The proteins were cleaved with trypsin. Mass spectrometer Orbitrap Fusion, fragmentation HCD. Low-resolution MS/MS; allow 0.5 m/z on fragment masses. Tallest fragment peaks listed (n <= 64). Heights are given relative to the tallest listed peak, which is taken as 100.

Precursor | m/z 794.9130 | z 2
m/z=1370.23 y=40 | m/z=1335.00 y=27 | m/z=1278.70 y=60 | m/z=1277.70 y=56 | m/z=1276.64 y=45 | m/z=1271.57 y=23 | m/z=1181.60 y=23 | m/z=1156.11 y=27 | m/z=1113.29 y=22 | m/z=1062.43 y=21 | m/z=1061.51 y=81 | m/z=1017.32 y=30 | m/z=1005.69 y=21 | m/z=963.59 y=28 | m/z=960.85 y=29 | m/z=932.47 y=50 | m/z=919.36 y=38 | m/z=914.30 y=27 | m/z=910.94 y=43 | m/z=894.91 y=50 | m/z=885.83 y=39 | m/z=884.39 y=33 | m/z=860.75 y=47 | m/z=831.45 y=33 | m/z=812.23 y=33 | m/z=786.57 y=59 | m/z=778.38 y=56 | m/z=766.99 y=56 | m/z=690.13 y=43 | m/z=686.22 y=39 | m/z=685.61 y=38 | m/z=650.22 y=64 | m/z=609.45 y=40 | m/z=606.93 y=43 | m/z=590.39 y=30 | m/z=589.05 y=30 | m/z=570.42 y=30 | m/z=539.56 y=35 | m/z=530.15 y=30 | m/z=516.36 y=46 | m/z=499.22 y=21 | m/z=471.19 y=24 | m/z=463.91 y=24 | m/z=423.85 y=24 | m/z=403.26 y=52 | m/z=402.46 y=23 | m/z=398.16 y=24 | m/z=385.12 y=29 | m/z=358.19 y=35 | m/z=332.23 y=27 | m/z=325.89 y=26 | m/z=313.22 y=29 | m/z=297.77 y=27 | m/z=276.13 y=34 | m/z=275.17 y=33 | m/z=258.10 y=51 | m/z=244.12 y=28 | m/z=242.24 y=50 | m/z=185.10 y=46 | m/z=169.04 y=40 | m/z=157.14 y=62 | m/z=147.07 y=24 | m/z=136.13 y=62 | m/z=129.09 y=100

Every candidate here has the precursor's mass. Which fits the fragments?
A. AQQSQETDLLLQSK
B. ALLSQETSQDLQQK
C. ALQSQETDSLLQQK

ALQSQETDSLLQQK, labeled C.

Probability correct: 99%
Explained peaks:
- 147.07: y1
- 275.17: y2
- 403.26: y3
- 516.36: y4
- 831.45: y7
- 932.47: y8
- 1061.51: y9
- 1276.64: y11
- 185.10: b2
- 313.22: b3
- 129.09: y1-18
- 385.12: y3-18
- 499.22: y4-17
- 157.14: a2
- 1062.43: y9+i